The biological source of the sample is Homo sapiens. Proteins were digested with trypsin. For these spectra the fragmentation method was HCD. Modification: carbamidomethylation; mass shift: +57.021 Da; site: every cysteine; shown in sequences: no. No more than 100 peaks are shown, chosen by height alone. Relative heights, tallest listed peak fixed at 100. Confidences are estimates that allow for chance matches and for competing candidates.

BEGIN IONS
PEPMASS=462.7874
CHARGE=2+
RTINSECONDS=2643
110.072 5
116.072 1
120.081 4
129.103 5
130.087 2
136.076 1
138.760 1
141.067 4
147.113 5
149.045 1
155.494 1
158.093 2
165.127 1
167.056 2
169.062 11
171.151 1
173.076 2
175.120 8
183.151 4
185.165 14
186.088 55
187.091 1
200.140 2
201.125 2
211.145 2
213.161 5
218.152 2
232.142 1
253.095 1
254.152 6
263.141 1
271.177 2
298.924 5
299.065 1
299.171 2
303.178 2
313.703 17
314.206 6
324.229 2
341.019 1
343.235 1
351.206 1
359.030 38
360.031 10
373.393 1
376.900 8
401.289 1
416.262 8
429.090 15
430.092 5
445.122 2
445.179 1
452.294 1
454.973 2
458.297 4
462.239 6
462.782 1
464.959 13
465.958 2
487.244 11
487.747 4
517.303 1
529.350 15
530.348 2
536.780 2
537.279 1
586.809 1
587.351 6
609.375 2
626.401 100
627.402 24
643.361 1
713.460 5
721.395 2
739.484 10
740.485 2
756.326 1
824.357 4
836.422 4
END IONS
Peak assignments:
- y1, 175.120
- y2, 303.178
- y3, 416.262
- y4, 529.350
- y5, 626.401
- y5²⁺, 313.703
- y6, 739.484
- b2, 186.088
- b3, 299.171
- y5-NH3, 609.375
- b2-NH3, 169.062
- a2, 158.093
- a3, 271.177
- precursor²⁺, 462.782
- int. LP-CO, 183.151
- int. LP, 211.145
- int. LPL, 324.229
- b2 iso1, 187.091
- y5²⁺ iso1, 314.206
- y4 iso1, 530.348
- y5 iso1, 627.402
- y6 iso1, 740.485
ID: ANLPLLQR 99%
Chemical formula: C41H73N13O11 | Calculated mass: 923.5553 Da | Precursor error: +5.4 ppm | Neutral mass: 923.560 Da | Residues the ladder does not order: A1-N2